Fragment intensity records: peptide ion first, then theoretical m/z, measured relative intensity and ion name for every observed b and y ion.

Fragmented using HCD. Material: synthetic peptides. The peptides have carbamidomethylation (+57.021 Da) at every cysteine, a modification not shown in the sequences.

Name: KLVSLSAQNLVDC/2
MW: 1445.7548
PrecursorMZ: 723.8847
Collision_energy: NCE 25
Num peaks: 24
179.0485 32 y1
242.1863 2 b2
294.0754 100 y2
341.2547 10 b3
393.1439 15 y3
428.2867 2 b4
471.2744 10 b9²⁺
506.2279 3 y4
527.8164 18 b10²⁺
541.3708 12 b5
577.3506 4 b11²⁺
620.2708 3 y5
628.4028 4 b6
634.8641 4 b12²⁺
699.4399 4 b7
748.3294 2 y6
819.3665 1 y7
827.4985 5 b8
906.3986 3 y8
941.5414 9 b9
1054.6255 17 b10
1106.5146 2 y10
1153.6940 36 b11
1268.7208 9 b12

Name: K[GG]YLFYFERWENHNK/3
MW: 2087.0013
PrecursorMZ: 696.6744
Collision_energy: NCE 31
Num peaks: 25
136.0744 6 Imm-Y
147.1128 8 y1
261.1557 24 y2
398.2146 5 y3
406.2085 13 b2
492.2439 2 y7²⁺
512.2576 6 y4
519.2925 16 b3
556.7653 2 y8²⁺
630.2994 8 y9²⁺
631.3218 2 b8²⁺
641.3002 4 y5
711.8311 28 y10²⁺
785.3653 52 y11²⁺
827.3795 2 y6
829.4243 2 b5
841.9073 100 y12²⁺
845.9042 4 b11²⁺
914.4337 11 b12²⁺
923.4390 50 y13²⁺
971.4552 2 b13²⁺
983.4806 2 y7
1112.5232 2 y8
1259.5916 2 y9
1422.6549 4 y10

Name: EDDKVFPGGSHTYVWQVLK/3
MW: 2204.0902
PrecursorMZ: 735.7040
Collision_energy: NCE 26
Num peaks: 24
147.1128 28 y1
245.0768 7 b2
260.1969 28 y2
359.2653 14 y3
360.1038 3 b3
487.3239 3 y4
488.1987 14 b4
585.2647 24 b11²⁺
635.7886 24 b12²⁺
673.4032 17 y5
687.8619 10 y12²⁺
717.3203 21 b13²⁺
734.3356 24 b6
766.8544 21 b14²⁺
809.9225 100 y14²⁺
859.4567 52 y15²⁺
923.5042 10 y16²⁺
923.9234 28 b16²⁺
935.5349 34 y7
973.4576 21 b17²⁺
981.0176 14 y17²⁺
1029.9996 10 b18²⁺
1032.4633 7 b10
1036.5826 31 y8

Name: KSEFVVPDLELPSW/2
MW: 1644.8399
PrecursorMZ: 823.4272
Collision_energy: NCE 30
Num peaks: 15
205.0972 17 y1
292.1292 29 y2
345.1768 1 b3
389.1819 100 y3
492.2453 3 b4
502.2660 11 y4
591.3137 15 b5
690.3821 44 b6
902.4618 5 b8
956.4724 8 y8
1015.5459 6 b9
1055.5408 1 y9
1144.5885 15 b10
1257.6725 31 b11
1441.7573 1 b13

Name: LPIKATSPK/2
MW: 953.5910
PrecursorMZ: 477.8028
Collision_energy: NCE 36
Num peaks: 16
147.1128 10 y1
211.1441 39 b2
244.1656 36 y2
316.1923 5 y6²⁺
324.2282 3 b3
331.1976 16 y3
372.7343 5 y7²⁺
421.2607 85 y8²⁺
432.2453 13 y4
452.3231 2 b4
503.2824 42 y5
523.3602 2 b5
631.3774 100 y6
711.4399 4 b7
744.4614 48 y7
841.5142 27 y8

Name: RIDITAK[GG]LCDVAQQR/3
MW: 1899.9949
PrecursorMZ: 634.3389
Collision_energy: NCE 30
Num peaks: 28
175.1190 9 y1
270.1924 1 b2
303.1775 10 y2
385.2194 14 b3
431.2361 17 y3
438.7032 9 y7²⁺
456.7667 15 b7²⁺
495.2453 8 y8²⁺
498.3035 19 b4
502.2732 58 y4
513.3087 7 b8²⁺
593.3240 5 b9²⁺
599.3511 23 b5
601.3416 39 y5
616.3142 11 y9²⁺
650.8375 9 b10²⁺
651.8328 4 y10²⁺
670.3882 50 b6
700.3718 5 b11²⁺
702.3566 2 y11²⁺
716.3686 57 y6
735.8903 1 b12²⁺
799.9196 1 b13²⁺
876.3992 100 y7
912.5261 28 b7
989.4833 46 y8
1025.6102 9 b8
1231.6212 1 y9

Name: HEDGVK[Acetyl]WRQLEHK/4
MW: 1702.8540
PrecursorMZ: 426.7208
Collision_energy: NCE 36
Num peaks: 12
147.1128 41 y1
267.1088 72 b2
284.1717 41 y2
382.1357 32 b3
405.7327 3 y6²⁺
413.2143 4 y3
439.1572 100 b4
498.7723 38 y7²⁺
525.7594 3 b8²⁺
538.2256 33 b5
583.8251 34 y8²⁺
654.3569 2 y5

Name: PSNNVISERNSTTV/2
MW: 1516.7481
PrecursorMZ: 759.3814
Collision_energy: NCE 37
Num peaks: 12
118.0863 4 y1
185.0921 25 b2
219.1339 11 y2
299.1350 21 b3
413.1779 57 b4
512.2463 33 b5
677.3577 21 y6
806.4003 16 y7
893.4323 80 y8
1006.5164 100 y9
1105.5848 16 y10
1420.7026 10 y13

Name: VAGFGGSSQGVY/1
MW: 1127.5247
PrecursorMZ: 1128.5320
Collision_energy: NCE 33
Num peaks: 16
171.1128 23 b2
182.0812 44 y1
228.1343 53 b3
375.2027 27 b4
432.2242 17 b5
466.2296 34 y4
489.2456 30 b6
553.2617 17 y5
576.2776 41 b7
663.3097 17 b8
754.3366 22 y8
791.3682 36 b9
848.3897 100 b10
901.4050 16 y9
947.4581 26 b11
958.4265 26 y10

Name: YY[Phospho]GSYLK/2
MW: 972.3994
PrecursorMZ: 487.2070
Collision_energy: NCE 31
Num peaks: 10
147.1128 61 y1
260.1969 28 y2
407.1003 40 b2
423.2602 10 y3
464.1217 17 b3
510.2922 8 y4
551.1537 37 b4
567.3137 77 y5
714.2171 9 b5
810.3433 100 y6

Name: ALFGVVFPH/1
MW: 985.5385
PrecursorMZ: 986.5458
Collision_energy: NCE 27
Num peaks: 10
156.0768 30 y1
253.1295 100 y2
389.2183 8 b4
400.1979 51 y3
488.2867 44 b5
499.2664 21 y4
587.3552 56 b6
734.4236 45 b7
802.4246 8 y7
831.4763 6 b8

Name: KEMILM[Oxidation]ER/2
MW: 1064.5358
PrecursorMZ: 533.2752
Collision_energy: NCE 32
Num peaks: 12
175.1190 48 y1
258.1448 21 b2
304.1616 10 y2
389.1853 12 b3
451.1969 14 y3
502.2694 10 b4
564.2810 48 y4
615.3535 2 b5
677.3651 38 y5
808.4056 100 y6
891.4315 5 b7
937.4482 83 y7